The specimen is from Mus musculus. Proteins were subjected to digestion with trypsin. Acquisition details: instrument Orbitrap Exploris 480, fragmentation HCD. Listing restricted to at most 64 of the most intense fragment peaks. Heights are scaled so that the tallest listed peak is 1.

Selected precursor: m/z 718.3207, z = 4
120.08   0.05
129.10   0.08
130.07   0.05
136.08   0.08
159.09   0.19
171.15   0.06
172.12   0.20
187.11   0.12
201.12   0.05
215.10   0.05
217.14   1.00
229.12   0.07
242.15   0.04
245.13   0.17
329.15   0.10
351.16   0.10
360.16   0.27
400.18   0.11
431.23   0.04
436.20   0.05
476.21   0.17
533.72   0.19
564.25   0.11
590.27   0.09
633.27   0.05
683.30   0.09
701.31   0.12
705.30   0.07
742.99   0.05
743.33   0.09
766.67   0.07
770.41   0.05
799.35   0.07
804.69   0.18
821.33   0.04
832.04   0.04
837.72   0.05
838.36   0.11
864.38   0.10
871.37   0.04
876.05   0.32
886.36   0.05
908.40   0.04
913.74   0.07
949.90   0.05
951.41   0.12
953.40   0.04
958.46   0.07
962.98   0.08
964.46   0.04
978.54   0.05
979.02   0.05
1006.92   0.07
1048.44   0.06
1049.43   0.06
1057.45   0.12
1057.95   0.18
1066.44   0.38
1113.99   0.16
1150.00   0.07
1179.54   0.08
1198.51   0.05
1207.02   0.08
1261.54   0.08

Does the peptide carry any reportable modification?
Yes, it is modified: carbamidomethylation on C12, deamidation on N16 and carbamidomethylation on C22.

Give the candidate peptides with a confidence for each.
MIDVNALTDKEC(cam)DWLN(deam)SYHQTC(cam)R 0.99

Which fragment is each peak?
136.08 is Y immonium | 159.09 is W immonium | 187.11 is int. DV-CO | 201.12 is int. ID-CO | 215.10 is int. DV | 217.14 is a2 | 229.12 is int. ID | 245.13 is b2 | 329.15 is int. DVN | 351.16 is y5(2+) | 360.16 is b3 | 400.18 is int. DVNA | 436.20 is y3 | 476.21 is y7(2+) | 533.72 is y8(2+) | 564.25 is y4 | 590.27 is y9(2+) | 633.27 is y14(3+) | 683.30 is y10(2+) | 701.31 is y5 | 705.30 is y16(3+) | 742.99 is y17(3+) | 743.33 is y17(3+) M+1 | 766.67 is y18(3+) | 804.69 is y19(3+) | 837.72 is y20(3+) | 864.38 is y6 | 876.05 is y21(3+) | 913.74 is y22(3+) | 951.41 is y7 | 1006.92 is y15(2+) | 1048.44 is y8-H2O | 1049.43 is y8-NH3 | 1057.45 is y16(2+) | 1057.95 is y16(2+) M+1 | 1066.44 is y8 | 1113.99 is y17(2+) | 1179.54 is y9

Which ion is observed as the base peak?
Ion: a2. m/z: 217.14. Corresponds to the first 2 residues (MI), charge 1+, minus CO.

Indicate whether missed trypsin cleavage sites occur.
1 missed: after K10.